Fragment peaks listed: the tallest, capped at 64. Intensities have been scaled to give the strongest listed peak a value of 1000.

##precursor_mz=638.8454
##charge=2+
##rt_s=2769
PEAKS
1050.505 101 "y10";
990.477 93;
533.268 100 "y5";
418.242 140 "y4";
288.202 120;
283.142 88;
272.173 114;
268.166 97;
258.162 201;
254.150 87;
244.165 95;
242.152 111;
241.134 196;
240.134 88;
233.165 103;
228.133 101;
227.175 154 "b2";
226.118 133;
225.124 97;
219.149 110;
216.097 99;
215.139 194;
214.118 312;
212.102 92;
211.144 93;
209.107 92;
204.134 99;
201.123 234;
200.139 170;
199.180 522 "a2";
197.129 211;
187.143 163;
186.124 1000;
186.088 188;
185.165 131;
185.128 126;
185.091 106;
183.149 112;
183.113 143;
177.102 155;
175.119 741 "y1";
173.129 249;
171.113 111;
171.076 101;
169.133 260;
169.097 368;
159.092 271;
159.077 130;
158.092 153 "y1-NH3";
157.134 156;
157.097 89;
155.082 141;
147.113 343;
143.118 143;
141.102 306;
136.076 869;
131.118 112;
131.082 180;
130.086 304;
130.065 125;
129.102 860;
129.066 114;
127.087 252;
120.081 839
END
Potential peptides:
  LLSTTLDDATAR (90%)
Modified residues: none
Molecular formula: C53H93N15O21
Precursor error: +7.2 ppm
Explained intensity: 14%
Bond coverage: 4 of 11
From protein: Isocitrate dehydrogenase [NADP] (icd, R4YWI6)
Residues: 634-645
Precursor neutral mass: 1275.676 Da
Residues whose order the peaks leave open: S3-D7, A9-A11

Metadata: Bead-beating in TEAB/NaDOC/B-PER, TCA precipitation, urea, DTT/IAA, trypsin digestion, HLB SPE; nanoLC C18 150-min gradient on Q Exactive Plus, DDA top10 HCD. Proteolysis: trypsin. Spectra were acquired by HCD fragmentation; the instrument was Q Exactive Plus.